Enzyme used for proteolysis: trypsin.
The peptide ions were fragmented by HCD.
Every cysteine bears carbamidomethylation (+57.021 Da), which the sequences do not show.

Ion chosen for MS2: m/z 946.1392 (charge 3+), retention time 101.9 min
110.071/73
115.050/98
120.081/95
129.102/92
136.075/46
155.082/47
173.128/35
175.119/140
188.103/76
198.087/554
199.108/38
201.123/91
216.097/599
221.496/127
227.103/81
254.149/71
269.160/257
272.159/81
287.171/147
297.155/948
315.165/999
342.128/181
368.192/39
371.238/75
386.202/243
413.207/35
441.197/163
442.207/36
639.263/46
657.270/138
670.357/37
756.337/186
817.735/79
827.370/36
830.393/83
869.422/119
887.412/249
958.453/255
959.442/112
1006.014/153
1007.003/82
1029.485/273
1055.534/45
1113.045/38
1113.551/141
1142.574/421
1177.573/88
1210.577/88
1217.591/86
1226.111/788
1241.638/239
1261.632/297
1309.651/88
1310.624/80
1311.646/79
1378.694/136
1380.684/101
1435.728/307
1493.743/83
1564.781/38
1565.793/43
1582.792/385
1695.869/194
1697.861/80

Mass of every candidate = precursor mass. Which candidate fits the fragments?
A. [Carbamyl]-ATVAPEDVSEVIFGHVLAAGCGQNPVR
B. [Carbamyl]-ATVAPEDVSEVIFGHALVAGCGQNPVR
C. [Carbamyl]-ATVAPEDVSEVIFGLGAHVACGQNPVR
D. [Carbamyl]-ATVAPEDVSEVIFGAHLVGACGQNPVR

[Carbamyl]-ATVAPEDVSEVIFGHVLAAGCGQNPVR (A). How many b and y ions match? 23 for A, 21 for B, 18 for C and 19 for D.

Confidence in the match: confident
Fragment matches:
175.119 y1
371.238 y3
670.357 y6
830.393 y7
887.412 y8
958.453 y9
1029.485 y10
1142.574 y11
1241.638 y12
1378.694 y13
1435.728 y14
1582.792 y15
1695.869 y16
1006.014 y19 2+
1055.534 y20 2+
1113.045 y21 2+
1177.573 y22 2+
1226.111 y23 2+
1261.632 y24 2+
115.050 b1
216.097 b2
315.165 b3
386.202 b4
1217.591 y23-NH3 2+
198.087 b2-H2O
297.155 b3-H2O
368.192 b4-H2O
188.103 a2
287.171 a3
173.128 internal TV-CO
199.108 internal PE-CO
201.123 internal TV
227.103 internal PE
254.149 internal TVA-H2O
272.159 internal TVA
342.128 internal PED
441.197 internal PEDV
657.270 internal PEDVSE
110.071 imm. H
120.081 imm. F